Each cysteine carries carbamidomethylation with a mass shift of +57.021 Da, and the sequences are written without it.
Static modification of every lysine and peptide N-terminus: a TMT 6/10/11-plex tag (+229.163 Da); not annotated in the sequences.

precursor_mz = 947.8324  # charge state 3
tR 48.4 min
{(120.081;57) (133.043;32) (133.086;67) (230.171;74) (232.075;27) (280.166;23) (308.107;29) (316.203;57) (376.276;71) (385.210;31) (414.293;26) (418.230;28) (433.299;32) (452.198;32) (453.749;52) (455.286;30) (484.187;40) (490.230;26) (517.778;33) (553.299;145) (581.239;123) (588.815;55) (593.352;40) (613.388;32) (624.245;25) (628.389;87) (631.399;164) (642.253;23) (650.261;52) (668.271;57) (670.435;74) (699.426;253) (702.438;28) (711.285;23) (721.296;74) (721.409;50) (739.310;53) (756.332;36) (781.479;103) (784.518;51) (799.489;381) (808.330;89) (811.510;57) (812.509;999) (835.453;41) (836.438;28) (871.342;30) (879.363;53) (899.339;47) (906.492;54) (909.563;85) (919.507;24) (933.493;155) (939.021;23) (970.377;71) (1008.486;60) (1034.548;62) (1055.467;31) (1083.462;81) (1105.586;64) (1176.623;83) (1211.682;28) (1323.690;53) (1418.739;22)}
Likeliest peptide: YSIQNAQAAFCFSET(-18.01)IPAPTGK (confidence 45%) or YSIQNAQAAFCFS(-18.01)ETIPAPTGK (confidence 25%) or YSIQNAQAAFCFSE(-18.01)TIPAPTGK (confidence 15%)
Too few site-determining ions to place the modification firmly.
Organism: Rattus norvegicus | Precursor neutral mass: 2840.475 Da
Peak assignments (first sequence): imm(F) = 120.08, imm(C(cam)) = 133.04, tag ion = 230.17, y4(2+) = 316.20, y1 = 376.28, y2 = 433.30, b3 = 593.35, y4-18 = 613.39, y4 = 631.40, y5 = 702.44, b4 = 721.41, y6-18 = 781.48, y6 = 799.49, b5 = 835.45, b6 = 906.49, b7 = 1034.55, b8 = 1105.59, b9 = 1176.62, y10 = 1211.68, b10 = 1323.69

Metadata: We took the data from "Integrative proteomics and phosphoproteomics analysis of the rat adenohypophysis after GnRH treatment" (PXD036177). The origin of the sample is Rattus norvegicus. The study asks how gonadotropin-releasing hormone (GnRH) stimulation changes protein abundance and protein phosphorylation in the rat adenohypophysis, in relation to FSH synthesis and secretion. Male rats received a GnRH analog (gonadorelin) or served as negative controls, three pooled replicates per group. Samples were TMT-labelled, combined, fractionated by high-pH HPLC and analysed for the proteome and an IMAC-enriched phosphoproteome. Conditions of this sample: material: adenohypophysis; multiplexed conditions: negative control and GnRH (gonadorelin) treated. Digestion enzyme: trypsin. The peptide ions were fragmented by HCD; the mass spectrometer was Q Exactive HF.